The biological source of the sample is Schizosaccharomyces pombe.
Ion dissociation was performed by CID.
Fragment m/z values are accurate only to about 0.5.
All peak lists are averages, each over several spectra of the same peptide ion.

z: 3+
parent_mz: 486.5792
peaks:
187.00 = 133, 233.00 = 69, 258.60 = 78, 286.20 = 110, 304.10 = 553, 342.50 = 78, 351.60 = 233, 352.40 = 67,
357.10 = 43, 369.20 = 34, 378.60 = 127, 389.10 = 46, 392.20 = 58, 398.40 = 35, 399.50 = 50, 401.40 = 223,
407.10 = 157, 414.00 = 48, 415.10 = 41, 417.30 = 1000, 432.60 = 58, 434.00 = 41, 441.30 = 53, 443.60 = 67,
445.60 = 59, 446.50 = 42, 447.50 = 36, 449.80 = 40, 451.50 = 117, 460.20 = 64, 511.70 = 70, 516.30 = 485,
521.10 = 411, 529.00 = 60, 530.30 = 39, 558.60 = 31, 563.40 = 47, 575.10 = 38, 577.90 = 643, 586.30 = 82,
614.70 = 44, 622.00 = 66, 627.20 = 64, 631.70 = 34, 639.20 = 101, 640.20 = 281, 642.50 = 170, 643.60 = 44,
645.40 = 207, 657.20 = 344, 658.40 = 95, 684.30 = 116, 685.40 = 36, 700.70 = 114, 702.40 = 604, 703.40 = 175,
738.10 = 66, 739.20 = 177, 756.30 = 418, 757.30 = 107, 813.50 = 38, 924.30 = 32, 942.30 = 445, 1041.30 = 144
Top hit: VGNEEGAVGEVLER
Confidence in the match: very strong, 99%
Mods: none | Formula: C60H100N18O24 | Calculated mass: 1456.7158 Da | Share of listed intensity explained: 75% | Bonds covered: 7 of 13 | Protein match: Uncharacterized hydrolase C25B8.12c (SPAC25B8.12c, Q9UTA6) | Location: 275-288 | Organism: Schizosaccharomyces pombe | Residues the ladder does not order: V1-G6, E13-R14
Annotated peaks:
m/z 286.20: y2-H2O
m/z 304.10: y2
m/z 351.60: y6²⁺
m/z 378.60: b8²⁺
m/z 401.40: y7²⁺
m/z 407.10: b9²⁺
m/z 417.30: y3
m/z 516.30: y4
m/z 521.10: b11²⁺
m/z 577.90: b12²⁺
m/z 586.30: b6
m/z 627.20: y5-H2O
m/z 639.20: b7-H2O
m/z 640.20: b7-NH3
m/z 642.50: b13²⁺ or y12-H2O²⁺
m/z 645.40: y5
m/z 657.20: b7
m/z 684.30: y6-H2O
m/z 702.40: y6
m/z 703.40: y6 isotope
m/z 756.30: b8
m/z 757.30: b8 isotope
m/z 813.50: b9
m/z 942.30: b10
m/z 1041.30: b11